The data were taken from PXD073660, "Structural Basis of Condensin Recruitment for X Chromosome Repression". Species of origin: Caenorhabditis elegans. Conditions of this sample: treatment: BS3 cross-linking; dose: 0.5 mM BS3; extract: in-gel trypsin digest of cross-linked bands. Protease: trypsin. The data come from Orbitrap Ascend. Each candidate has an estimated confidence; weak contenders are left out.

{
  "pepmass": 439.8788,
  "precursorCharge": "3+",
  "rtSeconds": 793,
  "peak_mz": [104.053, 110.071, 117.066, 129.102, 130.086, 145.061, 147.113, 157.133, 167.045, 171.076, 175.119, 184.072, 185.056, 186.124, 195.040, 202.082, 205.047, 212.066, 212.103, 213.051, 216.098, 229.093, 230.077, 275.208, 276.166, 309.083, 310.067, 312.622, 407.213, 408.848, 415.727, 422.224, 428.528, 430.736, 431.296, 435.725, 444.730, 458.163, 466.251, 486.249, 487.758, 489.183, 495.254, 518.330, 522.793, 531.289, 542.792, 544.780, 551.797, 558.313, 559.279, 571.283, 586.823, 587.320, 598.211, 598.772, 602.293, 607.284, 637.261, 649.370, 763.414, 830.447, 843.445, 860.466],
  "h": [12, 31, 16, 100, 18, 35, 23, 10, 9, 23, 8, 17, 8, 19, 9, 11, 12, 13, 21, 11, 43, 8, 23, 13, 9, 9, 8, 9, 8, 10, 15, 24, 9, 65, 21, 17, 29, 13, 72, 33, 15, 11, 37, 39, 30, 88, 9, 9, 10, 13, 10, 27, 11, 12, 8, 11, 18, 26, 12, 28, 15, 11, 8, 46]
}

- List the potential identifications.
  {"NDNNPNMSGVKK": "almost certain"}

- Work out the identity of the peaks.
  104.053 Imm-M
129.102 y1-H2O
130.086 y1-NH3
147.113 y1
202.082 a2
212.066 b2-H2O
213.051 b2-NH3
230.077 b2
275.208 y2
422.224 y8-NH3++
430.736 y8++
431.296 y4
458.163 b4
487.758 y9++
518.330 y5
544.780 y10++
602.293 y11++
649.370 y6
763.414 y7
843.445 y8-NH3
860.466 y8

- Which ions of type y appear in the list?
  y1, y2, y4, y5, y6, y7, y8, y9, y10 and y11.

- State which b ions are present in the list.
  b2 and b4.

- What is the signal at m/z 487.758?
  The ion y9++ accounts for m/z 487.758: the last 9 residues (NPNMSGVKK), charge 2+.

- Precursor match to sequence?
  From the calculated m/z, 439.8787, an error of +0.2 ppm follows.